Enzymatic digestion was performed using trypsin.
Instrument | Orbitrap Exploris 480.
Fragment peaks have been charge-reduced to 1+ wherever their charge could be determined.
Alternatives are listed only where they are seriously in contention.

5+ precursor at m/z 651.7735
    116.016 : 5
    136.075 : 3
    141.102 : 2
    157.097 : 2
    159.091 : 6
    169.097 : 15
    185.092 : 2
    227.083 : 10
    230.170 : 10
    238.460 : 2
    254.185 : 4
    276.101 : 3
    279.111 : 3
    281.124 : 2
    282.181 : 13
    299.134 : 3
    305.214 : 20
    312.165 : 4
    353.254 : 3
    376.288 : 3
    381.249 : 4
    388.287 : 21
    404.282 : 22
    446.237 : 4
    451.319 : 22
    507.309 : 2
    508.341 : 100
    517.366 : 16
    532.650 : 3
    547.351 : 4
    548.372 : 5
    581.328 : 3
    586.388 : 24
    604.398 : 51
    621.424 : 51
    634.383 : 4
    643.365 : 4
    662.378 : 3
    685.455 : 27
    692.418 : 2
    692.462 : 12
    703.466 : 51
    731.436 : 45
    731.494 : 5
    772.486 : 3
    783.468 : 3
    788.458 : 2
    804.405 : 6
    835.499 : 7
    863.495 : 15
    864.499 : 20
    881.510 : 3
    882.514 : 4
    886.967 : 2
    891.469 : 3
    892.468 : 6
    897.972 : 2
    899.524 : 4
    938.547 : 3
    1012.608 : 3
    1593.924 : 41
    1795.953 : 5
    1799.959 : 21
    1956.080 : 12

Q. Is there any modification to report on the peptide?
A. Yes. Modification(s): a TMTpro tag on the N-terminus, carbamidomethylation on C5, a TMTpro tag on K9, oxidation on M18 and a TMTpro tag on K23.

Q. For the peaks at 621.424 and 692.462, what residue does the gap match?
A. The residue mass of alanine (A) is 71.037, which matches the gap of 71.038.

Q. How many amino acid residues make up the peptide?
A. Its length is 23 residues.

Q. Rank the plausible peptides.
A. (+304.21)-VLSVC(+57.02)PSNK(+304.21)PAIVEAGGM(+15.99)QALGK(+304.21)
Estimated probability: 99%
Alternatives: nothing close

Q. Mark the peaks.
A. 141.102 internal PA-CO, 157.097 internal PS-CO, 169.097 internal PA, 185.092 internal PS, 276.101 internal M(+15.99)Q, 281.124 internal PSN-H2O, 282.181 internal PAI, 299.134 internal PSN, 305.214 cleaved tag, 376.288 a1, 381.249 internal PAIV, 404.282 b1, 451.319 y1, 508.341 y2, 517.366 b2, 547.351 internal NK(+304.21), 581.328 internal PAIVEA, 586.388 b3-H2O, 604.398 b3, 621.424 y3, 634.383 internal SNK(+304.21), 685.455 b4-H2O, 692.462 y4, 703.466 b4, 731.436 internal PSNK(+304.21), 788.458 b9-H2O++, 835.499 a5, 863.495 b5, 881.510 b11++, 899.524 internal PSNK(+304.21)PA, 1593.924 b9

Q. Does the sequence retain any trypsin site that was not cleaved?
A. There are none.